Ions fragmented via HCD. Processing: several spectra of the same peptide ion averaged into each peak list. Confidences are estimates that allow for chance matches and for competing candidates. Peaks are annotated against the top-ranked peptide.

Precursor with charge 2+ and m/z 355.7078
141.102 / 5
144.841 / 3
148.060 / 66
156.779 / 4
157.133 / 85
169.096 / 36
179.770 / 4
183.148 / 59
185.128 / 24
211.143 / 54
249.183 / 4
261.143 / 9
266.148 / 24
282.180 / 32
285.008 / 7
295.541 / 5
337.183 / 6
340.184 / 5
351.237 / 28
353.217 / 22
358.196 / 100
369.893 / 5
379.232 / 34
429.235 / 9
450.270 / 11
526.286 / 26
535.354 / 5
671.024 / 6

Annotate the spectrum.
148.06 y1
261.14 y2
358.20 y3
429.24 y4
526.29 y5
185.13 b2
282.18 b3
353.22 b4
450.27 b5
340.18 y3-H2O
157.13 a2
141.10 internal-PA-CO
169.10 internal-PA
183.15 internal-LP-CO
211.14 internal-LP
266.15 internal-PAP
379.23 internal-LPAP

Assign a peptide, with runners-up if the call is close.
ALPAPIE - near certain, 99%

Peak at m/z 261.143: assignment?
The peak at m/z 261.143 comes from y2, that is, the last 2 residues (IE), charge 1+.

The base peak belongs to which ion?
At m/z 358.196 the ion is y3, which denotes the last 3 residues (PIE), charge 1+.

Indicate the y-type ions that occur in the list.
y1, y2, y3, y4 and y5.